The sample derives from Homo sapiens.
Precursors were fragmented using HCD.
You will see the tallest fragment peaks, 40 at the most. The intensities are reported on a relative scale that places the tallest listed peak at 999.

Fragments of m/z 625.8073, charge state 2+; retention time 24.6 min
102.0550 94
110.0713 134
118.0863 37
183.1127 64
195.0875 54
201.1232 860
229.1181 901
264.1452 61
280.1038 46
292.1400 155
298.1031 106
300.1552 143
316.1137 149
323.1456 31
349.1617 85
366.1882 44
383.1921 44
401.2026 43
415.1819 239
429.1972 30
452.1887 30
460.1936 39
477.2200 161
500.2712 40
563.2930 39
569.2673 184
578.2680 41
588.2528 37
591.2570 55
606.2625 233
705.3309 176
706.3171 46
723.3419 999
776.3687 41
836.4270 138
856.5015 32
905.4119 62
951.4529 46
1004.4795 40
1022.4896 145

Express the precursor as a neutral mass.
The neutral mass is 1249.600 Da, from (m/z − 1.00728) × 2.

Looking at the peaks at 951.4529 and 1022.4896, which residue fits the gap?
The gap comes to 71.0367. The residue that fits is alanine (A), residue mass 71.0371.

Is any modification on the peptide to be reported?
No reportable modification.

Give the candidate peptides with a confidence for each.
VEADIPGHGQEV
Probability: 99%
Alternative assignments: none close

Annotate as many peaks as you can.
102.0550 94 Imm-E
110.0713 134 Imm-H
118.0863 37 y1
183.1127 64 ?
195.0875 54 internal GH
201.1232 860 a2
229.1181 901 b2
264.1452 61 ?
280.1038 46 ?
292.1400 155 internal PGH
298.1031 106 internal EAD-H2O
300.1552 143 b3
316.1137 149 internal EAD
323.1456 31 internal HGQ
349.1617 85 internal PGHG
366.1882 44 ?
383.1921 44 internal DIPG
401.2026 43 b8-H2O^2+
415.1819 239 b4
429.1972 30 internal EADI
452.1887 30 internal HGQE
460.1936 39 ?
477.2200 161 internal PGHGQ
500.2712 40 ?
563.2930 39 ?
569.2673 184 y5
578.2680 41 ?
588.2528 37 ?
591.2570 55 ?
606.2625 233 internal PGHGQE
705.3309 176 y7-H2O
706.3171 46 y7-NH3
723.3419 999 y7
776.3687 41 ?
836.4270 138 y8
856.5015 32 ?
905.4119 62 ?
951.4529 46 y9
1004.4795 40 b10
1022.4896 145 y10

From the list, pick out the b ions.
b2, b3, b4 and b10.

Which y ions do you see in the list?
y1, y5, y7, y8, y9 and y10.

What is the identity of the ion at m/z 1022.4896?
The peak at m/z 1022.4896 is assigned to y10, which represents the last 10 residues (ADIPGHGQEV), charge 1+.